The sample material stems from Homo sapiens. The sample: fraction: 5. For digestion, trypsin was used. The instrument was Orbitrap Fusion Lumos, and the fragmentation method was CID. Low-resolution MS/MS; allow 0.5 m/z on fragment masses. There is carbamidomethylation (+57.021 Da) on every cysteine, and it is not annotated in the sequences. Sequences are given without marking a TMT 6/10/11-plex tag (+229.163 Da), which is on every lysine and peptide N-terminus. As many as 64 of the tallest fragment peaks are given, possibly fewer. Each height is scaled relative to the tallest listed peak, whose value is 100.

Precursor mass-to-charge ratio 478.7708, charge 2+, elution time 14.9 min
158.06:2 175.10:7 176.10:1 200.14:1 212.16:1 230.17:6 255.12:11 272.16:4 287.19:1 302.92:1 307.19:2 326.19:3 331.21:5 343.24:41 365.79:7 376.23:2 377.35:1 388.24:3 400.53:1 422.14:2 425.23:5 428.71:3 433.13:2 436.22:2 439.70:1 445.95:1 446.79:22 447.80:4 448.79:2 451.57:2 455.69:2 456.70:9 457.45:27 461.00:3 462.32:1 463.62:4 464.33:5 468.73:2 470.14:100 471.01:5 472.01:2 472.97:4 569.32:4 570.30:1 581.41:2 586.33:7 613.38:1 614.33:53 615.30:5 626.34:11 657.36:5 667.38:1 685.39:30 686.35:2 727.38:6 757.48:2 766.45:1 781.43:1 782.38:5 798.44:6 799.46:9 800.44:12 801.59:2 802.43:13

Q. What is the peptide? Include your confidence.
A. TGPEAPR
Estimated confidence: 99%
Close rivals: none

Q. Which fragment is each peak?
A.
mz,ion
175.10,y1
272.16,y2
343.24,y3
569.32,y5
626.34,y6
331.21,b1
388.24,b2
614.33,b4
685.39,b5
782.38,b6
255.12,y2-NH3
326.19,y3-NH3
457.45,a3
586.33,a4
657.36,a5
470.14,precursor-H2O++
570.30,y5 iso1
615.30,b4 iso1
686.35,b5 iso1